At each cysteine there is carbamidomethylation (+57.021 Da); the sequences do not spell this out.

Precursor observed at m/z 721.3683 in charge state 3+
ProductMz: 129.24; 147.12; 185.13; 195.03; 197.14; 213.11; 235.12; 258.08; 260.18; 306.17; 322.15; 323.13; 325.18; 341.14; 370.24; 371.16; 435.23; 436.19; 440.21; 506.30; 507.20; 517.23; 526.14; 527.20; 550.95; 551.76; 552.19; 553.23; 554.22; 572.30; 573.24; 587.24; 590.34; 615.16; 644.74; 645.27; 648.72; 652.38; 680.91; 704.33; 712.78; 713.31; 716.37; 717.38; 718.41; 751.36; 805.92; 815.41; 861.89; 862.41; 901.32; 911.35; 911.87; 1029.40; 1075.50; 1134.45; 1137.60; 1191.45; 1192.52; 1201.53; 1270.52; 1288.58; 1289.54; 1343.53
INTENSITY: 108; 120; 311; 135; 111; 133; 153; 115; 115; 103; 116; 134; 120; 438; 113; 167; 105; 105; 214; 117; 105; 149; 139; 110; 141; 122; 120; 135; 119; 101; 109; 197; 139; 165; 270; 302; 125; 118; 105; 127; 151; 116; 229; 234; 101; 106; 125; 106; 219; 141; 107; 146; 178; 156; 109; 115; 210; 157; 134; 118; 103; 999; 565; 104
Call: DPQVLIAHPGMGNDSLEQLK - high
Molecular formula: C93H152N26O31S
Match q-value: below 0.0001
From protein: Putative secreted protein (Tery_0706, Q118D4)
Protein positions: 125-144
Order not fixed by the main ion series: D1-P2, I6-A7, M11-D14, S15-L16, E17-Q18
Annotation: [(147.12, "y1"), (185.13, "a2"), (195.03, "b2-H2O"), (213.11, "b2"), (260.18, "y2"), (323.13, "b3-H2O"), (341.14, "b3"), (370.24, "y3-H2O"), (371.16, "y3-NH3"), (440.21, "b4"), (517.23, "y4"), (553.23, "b5"), (645.27, "y12++"), (704.33, "y13-H2O++"), (713.31, "y13++"), (717.38, "y6"), (718.41, "y6 13C"), (815.41, "y7-NH3"), (861.89, "y16++"), (911.35, "y17++"), (1134.45, "y10"), (1191.45, "y11"), (1192.52, "y11 13C"), (1288.58, "y12"), (1289.54, "y12 13C")]

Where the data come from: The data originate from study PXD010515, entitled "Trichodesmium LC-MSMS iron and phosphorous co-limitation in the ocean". The sample was prepared from Trichodesmium erythraeum IMS101. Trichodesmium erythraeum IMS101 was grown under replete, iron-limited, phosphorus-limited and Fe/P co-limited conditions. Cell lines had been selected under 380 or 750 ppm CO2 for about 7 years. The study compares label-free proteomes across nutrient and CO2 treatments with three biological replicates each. Sample conditions: strain: IMS101. Proteins were cut into peptides with trypsin. Acquisition instrument: Orbitrap Fusion. Fragment tolerance: 0.5 m/z.